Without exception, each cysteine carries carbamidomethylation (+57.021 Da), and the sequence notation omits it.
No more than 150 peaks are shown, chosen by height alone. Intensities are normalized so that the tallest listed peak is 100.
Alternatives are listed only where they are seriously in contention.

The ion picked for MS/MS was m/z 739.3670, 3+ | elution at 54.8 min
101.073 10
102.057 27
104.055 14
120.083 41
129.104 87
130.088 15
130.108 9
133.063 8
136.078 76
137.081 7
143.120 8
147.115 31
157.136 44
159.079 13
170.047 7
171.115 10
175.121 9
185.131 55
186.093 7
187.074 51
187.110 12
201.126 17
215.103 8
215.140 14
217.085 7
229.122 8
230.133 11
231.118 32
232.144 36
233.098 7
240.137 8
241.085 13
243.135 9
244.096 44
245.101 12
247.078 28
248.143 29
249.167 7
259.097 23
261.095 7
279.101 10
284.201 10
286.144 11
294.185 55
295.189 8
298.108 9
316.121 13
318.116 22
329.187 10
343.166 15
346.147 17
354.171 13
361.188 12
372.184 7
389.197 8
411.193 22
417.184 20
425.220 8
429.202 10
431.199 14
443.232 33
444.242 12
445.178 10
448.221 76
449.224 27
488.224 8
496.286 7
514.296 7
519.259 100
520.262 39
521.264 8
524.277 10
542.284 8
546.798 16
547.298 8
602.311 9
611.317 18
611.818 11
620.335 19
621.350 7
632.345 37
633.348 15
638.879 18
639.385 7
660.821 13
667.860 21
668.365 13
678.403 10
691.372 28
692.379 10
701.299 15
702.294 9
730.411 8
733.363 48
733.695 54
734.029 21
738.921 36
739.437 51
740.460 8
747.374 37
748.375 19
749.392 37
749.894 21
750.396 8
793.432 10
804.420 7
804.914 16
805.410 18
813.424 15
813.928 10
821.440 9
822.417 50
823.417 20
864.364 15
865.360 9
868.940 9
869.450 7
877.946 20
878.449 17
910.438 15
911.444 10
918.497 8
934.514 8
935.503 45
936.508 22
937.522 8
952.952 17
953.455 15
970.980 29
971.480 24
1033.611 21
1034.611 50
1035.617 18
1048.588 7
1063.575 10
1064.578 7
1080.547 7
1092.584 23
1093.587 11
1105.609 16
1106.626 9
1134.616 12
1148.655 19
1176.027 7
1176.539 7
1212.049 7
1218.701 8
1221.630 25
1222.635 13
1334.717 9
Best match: QFGEEQYIEGEIDRVEFK
Estimated confidence: very high
Elemental formula: C99H146N24O34 | Theoretical neutral mass: 2215.0433 Da | Precursor error: +16.2 ppm | Intensity explained: 37% | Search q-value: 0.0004 | Organism: Carnobacterium maltaromaticum | Observed mass: 2215.079 Da | Order not shown by the fragments: Q1-F2, G3-E4, G10-I12, R14-E16
Fragment matches: 101.07 -> a1; 102.06 -> E immonium; 120.08 -> F immonium; 129.10 -> y1-H2O; 130.09 -> y1-NH3; 130.11 -> y1-H2O isotope; 136.08 -> Y immonium; 137.08 -> Y immonium isotope; 147.12 -> y1; 248.14 -> a2; 294.19 -> y2; 295.19 -> y2 isotope; 298.11 -> internal GEE-H2O; 316.12 -> internal GEE; 429.20 -> internal IEGE; 445.18 -> b4-NH3; 546.80 -> y9^2+; 547.30 -> y9^2+ isotope; 602.31 -> y10-H2O^2+; 611.32 -> y10^2+; 611.82 -> y10^2+ isotope; 667.86 -> y11^2+; 668.37 -> y11^2+ isotope; 678.40 -> y5; 701.30 -> b6-H2O; 733.36 -> p-H2O^3+; 733.70 -> p-H2O^3+ isotope; 734.03 -> p-H2O^3+ 2nd isotope; 749.39 -> y12^2+; 749.89 -> y12^2+ isotope; 750.40 -> y12^2+ 2nd isotope; 793.43 -> y6; 804.42 -> y13-H2O^2+; 804.91 -> y13-NH3^2+; 805.41 -> y13-NH3^2+ isotope; 813.42 -> y13^2+; 813.93 -> y13^2+ isotope; 864.36 -> b7-H2O; 865.36 -> b7-H2O isotope; 868.94 -> y14-H2O^2+; 877.95 -> y14^2+; 878.45 -> y14^2+ isotope; 952.95 -> b16-H2O^2+; 953.46 -> b16-H2O^2+ isotope; 970.98 -> y16^2+; 971.48 -> y16^2+ isotope; 1092.58 -> y9; 1093.59 -> y9 isotope; 1221.63 -> y10; 1222.64 -> y10 isotope; 1334.72 -> y11

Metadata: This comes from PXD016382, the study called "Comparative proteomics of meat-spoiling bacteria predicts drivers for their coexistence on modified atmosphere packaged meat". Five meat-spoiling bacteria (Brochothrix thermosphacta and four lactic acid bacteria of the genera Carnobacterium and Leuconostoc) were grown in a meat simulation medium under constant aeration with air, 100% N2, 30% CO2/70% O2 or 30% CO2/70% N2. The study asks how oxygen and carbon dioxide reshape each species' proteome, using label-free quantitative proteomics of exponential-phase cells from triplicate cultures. The sample: material: bacterial cells; medium: meat simulation medium; time: exponential growth phase. For digestion, trypsin was used. Fragmentation: HCD; instrument: Q Exactive HF-X.